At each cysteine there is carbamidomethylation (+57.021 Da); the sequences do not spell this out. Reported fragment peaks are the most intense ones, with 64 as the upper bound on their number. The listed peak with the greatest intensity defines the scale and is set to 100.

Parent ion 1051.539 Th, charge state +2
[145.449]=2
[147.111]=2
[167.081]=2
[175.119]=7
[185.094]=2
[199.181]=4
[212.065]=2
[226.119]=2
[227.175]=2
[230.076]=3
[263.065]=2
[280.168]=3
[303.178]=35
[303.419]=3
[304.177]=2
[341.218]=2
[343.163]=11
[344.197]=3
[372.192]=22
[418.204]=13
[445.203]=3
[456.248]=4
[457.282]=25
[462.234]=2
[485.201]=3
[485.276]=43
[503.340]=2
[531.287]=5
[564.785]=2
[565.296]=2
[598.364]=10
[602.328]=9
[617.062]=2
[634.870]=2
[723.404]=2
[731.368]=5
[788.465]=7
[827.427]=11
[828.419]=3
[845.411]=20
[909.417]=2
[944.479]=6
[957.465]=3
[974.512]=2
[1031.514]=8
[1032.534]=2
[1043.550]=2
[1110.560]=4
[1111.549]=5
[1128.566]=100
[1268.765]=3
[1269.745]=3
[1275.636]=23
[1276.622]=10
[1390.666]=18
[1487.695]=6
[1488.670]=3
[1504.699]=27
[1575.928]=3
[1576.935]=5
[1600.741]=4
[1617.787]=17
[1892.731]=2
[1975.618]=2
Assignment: [Gln->pyro-Glu]-QFLILNDFPSVNEAIDQR
Posterior probability: 99%
Elemental formula: C95H144N24O30; Calculated mass: 2101.0480 Da; Bonds covered: 15 of 17; Source protein: Mediator of RNA polymerase II transcription subunit 22 (MED22, Q15528); Location: 84-101; Stretches of unproven order: Q1-L3
Matched peaks: 1128.566 [y10], 485.276 [b4], 303.178 [y2], 1504.699 [y13], 457.282 [a4], 1275.636 [y11], 372.192 [b3], 845.411 [y7], 1390.666 [y12], 1617.787 [y14], 418.204 [y3], 343.163 [internal LND], 827.427 [b7], 598.364 [b5], 602.328 [y5], 1031.514 [y9], 175.119 [y1], 944.479 [y8], 531.287 [y4], 731.368 [y6], 1111.549 [y10-NH3], 456.248 [internal ILND], 1110.560 [y10-H2O], 199.181 [internal LI-CO], 230.076 [internal ND], 344.197 [a3], 957.465 [b8-NH3], 564.785 [y10²⁺], 341.218 [internal ILN], 185.094 [internal PS], 227.175 [internal LI], 167.081 [internal PS-H2O]

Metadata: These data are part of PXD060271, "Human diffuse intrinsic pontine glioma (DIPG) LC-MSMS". The sample material stems from Homo sapiens. Cleavage enzyme: trypsin. The instrument in this experiment was Q Exactive HF; ions were fragmented by HCD.